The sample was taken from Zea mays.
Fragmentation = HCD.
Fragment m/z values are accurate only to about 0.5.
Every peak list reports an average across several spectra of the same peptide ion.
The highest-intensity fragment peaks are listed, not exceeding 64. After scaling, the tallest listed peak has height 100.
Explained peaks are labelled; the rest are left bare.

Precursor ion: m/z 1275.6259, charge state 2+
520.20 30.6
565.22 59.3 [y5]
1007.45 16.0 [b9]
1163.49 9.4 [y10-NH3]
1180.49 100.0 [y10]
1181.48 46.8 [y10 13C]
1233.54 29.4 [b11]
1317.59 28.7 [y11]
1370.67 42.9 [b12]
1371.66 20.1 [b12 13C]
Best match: MVEPGHLDQLLHPQFENPSAYK
Match probability: 60%